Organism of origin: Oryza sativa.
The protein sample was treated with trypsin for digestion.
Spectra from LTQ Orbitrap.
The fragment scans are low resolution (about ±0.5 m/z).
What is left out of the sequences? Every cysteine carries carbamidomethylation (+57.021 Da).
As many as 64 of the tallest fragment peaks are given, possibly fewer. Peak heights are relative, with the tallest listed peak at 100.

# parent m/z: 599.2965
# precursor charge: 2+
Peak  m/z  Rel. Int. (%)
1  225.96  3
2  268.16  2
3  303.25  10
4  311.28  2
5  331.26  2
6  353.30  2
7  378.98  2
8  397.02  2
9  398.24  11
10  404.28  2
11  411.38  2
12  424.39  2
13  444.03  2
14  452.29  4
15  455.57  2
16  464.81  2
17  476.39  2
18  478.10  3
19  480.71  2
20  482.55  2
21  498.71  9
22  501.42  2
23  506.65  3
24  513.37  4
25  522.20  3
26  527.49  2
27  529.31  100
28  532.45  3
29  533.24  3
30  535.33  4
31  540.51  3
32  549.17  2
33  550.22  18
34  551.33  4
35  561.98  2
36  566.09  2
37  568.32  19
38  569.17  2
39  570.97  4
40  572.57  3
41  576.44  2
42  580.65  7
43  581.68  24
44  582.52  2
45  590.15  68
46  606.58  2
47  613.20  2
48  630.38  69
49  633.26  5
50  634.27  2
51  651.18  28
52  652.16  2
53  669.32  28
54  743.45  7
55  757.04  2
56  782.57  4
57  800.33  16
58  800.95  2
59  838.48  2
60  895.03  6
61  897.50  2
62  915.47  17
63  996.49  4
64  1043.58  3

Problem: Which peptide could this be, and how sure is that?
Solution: GPQDGLTPEQR
Reliability: 0.99

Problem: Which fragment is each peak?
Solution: y4 (529.31), y5 (630.38), precursor-18(2+) (590.15), b7 (669.32), b6 (568.32), b6-18 (550.22), y8 (915.47), y7 (800.33), b4 (398.24), y2 (303.25), y6 (743.45), y10(2+) (570.97), y7-18 (782.57), y9 (1043.58), b6+i (569.17)

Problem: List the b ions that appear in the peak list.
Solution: b4, b6 and b7.

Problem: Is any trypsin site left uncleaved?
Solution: None present.